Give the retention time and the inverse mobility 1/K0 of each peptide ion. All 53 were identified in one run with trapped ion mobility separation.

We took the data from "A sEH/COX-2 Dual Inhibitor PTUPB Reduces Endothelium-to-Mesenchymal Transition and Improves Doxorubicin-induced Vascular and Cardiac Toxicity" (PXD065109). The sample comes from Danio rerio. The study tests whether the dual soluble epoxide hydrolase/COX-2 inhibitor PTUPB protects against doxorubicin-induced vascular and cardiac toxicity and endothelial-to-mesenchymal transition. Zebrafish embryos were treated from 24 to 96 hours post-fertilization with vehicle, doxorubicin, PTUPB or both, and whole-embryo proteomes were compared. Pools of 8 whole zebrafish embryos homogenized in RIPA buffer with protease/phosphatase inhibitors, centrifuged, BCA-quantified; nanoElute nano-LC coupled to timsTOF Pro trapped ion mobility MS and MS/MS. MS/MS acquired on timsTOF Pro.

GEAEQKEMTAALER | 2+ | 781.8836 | 27.8 min | 0.983
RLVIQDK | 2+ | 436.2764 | 22.0 min | 0.769
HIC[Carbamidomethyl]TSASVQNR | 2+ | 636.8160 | 19.2 min | 0.890
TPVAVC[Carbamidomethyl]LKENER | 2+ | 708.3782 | 27.2 min | 0.982
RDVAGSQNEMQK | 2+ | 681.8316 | 17.8 min | 0.894
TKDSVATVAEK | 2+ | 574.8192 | 19.7 min | 0.851
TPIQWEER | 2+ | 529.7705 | 30.2 min | 0.837
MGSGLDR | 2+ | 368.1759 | 19.1 min | 0.698
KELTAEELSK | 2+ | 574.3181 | 23.7 min | 0.855
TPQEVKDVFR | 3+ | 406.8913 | 29.5 min | 0.709
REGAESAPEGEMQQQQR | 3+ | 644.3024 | 20.7 min | 0.775
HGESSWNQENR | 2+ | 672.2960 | 18.7 min | 0.892
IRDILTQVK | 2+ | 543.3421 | 31.9 min | 0.891
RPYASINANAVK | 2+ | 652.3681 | 25.6 min | 0.938
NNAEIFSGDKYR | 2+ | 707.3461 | 28.1 min | 0.983
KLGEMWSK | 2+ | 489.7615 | 27.8 min | 0.798
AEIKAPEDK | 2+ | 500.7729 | 19.7 min | 0.804
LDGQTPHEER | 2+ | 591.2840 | 17.7 min | 0.855
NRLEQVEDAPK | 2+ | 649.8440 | 23.6 min | 0.970
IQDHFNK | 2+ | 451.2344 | 19.3 min | 0.777
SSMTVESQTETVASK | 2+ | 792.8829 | 25.9 min | 0.996
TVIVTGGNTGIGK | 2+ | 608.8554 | 29.2 min | 0.879
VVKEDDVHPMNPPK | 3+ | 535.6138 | 23.7 min | 0.866
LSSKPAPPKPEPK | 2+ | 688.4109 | 20.0 min | 0.939
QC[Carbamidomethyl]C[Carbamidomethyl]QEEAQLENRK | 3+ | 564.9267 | 20.8 min | 0.827
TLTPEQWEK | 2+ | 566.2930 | 31.6 min | 0.859
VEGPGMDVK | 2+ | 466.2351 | 24.6 min | 0.766
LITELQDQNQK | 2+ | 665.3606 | 28.3 min | 0.925
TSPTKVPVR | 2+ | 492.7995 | 20.4 min | 0.788
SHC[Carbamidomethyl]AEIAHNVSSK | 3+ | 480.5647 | 18.7 min | 0.750
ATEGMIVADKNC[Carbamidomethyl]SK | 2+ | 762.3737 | 23.1 min | 1.034
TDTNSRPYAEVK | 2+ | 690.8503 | 21.3 min | 0.962
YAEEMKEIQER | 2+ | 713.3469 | 25.8 min | 0.997
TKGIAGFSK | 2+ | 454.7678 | 23.2 min | 0.773
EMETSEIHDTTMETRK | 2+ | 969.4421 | 24.7 min | 1.145
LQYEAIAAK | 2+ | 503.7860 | 28.9 min | 0.829
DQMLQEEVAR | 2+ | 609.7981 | 28.9 min | 0.880
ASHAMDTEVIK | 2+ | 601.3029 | 24.5 min | 0.868
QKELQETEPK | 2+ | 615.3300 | 18.8 min | 0.906
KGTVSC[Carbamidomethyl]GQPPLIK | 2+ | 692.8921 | 27.2 min | 0.957
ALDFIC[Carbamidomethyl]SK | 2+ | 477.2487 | 36.3 min | 0.778
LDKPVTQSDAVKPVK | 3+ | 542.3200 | 23.5 min | 0.819
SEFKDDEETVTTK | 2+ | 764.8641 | 23.2 min | 0.985
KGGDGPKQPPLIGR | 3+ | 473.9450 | 24.8 min | 0.751
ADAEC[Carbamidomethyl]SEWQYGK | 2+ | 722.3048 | 27.4 min | 0.958
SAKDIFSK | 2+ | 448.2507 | 23.9 min | 0.760
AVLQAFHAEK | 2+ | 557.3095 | 28.7 min | 0.904
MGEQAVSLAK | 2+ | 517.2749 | 27.3 min | 0.815
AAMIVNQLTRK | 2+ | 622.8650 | 31.7 min | 0.898
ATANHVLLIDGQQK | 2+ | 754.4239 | 30.1 min | 1.009
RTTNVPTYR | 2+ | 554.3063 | 21.1 min | 0.850
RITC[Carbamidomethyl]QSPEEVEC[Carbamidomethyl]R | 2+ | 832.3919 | 23.0 min | 0.999
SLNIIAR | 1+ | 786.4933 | 31.3 min | 1.147